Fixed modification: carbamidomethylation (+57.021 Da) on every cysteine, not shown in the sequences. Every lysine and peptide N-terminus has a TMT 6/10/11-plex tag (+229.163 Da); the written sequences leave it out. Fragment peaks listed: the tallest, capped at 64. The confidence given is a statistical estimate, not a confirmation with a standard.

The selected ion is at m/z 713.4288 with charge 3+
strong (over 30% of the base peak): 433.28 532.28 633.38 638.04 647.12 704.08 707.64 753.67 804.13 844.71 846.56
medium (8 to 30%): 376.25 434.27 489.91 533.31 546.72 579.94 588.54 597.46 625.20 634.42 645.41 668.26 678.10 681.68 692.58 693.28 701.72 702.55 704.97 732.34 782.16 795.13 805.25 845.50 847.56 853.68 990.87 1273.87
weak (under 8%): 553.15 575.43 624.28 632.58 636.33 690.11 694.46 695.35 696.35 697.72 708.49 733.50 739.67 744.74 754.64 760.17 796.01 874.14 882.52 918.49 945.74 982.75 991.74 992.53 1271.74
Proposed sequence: KYDINTVNVTVGK
Reliability: confident, 99%
Molecular formula: C88[13C]12H167N20[15N]3O27; Share of listed intensity explained: 66%; Cleavages seen: 10 of 12; Measured neutral mass: 2137.265 Da
Annotation:
- 376.25: y1
- 433.28: y2
- 532.28: y3
- 633.38: y4
- 732.34: y5
- 846.56: y6
- 945.74: y7
- 1273.87: y10
- 489.91: b4^2+
- 546.72: b5^2+
- 597.46: b6^2+
- 647.12: b7^2+
- 704.08: b8^2+
- 753.67: b9^2+
- 804.13: b10^2+
- 853.68: b11^2+
- 588.54: b6-18^2+
- 795.13: b10-18^2+
- 844.71: b11-18^2+
- 707.64: p-18^3+
- 434.27: y2 isotope
- 533.31: y3 isotope
- 634.42: y4 isotope
- 847.56: y6 isotope

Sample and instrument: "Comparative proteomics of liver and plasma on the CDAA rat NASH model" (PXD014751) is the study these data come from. The origin of the sample is Rattus norvegicus. Sample conditions: strain: Han Wistar (RjHan:WI); time: 12 weeks on diet; diet: CDAA and CSAA animals mixed in one TMT plex. Enzyme used for proteolysis: trypsin. Run on Orbitrap Fusion Lumos, fragmented with CID. MS2 resolution: low (0.5 m/z tolerance).